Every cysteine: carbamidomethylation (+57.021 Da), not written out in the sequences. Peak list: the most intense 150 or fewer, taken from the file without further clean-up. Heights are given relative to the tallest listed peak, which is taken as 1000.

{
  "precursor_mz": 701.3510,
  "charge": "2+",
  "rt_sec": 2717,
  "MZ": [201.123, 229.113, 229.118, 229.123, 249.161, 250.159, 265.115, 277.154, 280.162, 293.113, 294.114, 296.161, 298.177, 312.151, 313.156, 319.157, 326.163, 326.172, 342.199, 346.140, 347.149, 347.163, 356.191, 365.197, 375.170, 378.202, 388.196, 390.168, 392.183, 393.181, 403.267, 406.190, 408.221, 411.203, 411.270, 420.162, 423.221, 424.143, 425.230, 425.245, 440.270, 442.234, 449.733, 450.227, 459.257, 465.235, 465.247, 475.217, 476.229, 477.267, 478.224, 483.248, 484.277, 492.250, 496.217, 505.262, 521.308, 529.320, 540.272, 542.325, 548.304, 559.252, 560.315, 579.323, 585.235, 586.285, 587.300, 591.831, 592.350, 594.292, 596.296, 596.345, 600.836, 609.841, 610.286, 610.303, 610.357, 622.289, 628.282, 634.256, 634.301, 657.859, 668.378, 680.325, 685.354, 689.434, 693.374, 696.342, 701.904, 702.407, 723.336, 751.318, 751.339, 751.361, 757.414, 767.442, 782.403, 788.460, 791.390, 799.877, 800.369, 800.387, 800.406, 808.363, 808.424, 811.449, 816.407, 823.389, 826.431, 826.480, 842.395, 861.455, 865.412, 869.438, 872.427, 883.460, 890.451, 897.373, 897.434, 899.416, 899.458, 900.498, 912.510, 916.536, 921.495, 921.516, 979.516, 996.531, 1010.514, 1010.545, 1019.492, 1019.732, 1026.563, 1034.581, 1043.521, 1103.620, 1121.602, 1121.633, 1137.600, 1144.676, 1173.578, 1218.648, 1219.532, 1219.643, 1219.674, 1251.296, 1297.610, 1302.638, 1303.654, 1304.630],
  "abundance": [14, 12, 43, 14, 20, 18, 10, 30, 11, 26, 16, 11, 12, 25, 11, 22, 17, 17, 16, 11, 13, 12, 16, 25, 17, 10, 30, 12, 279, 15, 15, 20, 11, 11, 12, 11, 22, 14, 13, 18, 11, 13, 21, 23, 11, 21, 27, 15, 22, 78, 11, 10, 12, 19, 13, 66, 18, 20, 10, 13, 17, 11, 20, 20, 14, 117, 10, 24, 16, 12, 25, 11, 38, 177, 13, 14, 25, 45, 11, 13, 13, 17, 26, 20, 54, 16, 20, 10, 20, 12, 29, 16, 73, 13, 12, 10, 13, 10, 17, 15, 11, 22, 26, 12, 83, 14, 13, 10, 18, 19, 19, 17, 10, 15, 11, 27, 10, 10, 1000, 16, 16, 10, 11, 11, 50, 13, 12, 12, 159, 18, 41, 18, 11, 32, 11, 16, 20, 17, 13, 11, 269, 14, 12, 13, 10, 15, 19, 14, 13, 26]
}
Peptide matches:
1. VEYLPDVYFEK (99%)
Mods: none
Error: +0.8 ppm
Intensity explained: 50%
Bonds covered: 8 of 10
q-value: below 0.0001
Precursor neutral mass: 1400.687 Da
Order not fixed by the main ion series: F9-K11
Peaks accounted for: a2 at 201.123, b2 at 229.118, internal YL-CO at 249.161, internal YL at 277.154, internal EY at 293.113, internal LPD at 326.172, b3 at 392.183, y3-NH3 at 406.190, y3 at 423.221, internal PDVY at 475.217, a4 at 477.267, b4 at 505.262, y4 at 586.285, y9^2+ at 587.300, internal PDVYF at 622.289, y5 at 685.354, y6 at 800.387, b7 at 816.407, y7 at 897.434, y8 at 1010.514, y9 at 1173.578, y10 at 1302.638

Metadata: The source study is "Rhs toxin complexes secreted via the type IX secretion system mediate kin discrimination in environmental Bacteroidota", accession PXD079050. The sample was taken from Chryseobacterium nematophagum. Sample details: material: culture supernatant (secreted proteins); genotype: wild type; time: overnight culture; extract: TCA precipitation. The digest was prepared with trypsin. The instrument in this experiment was timsTOF HT.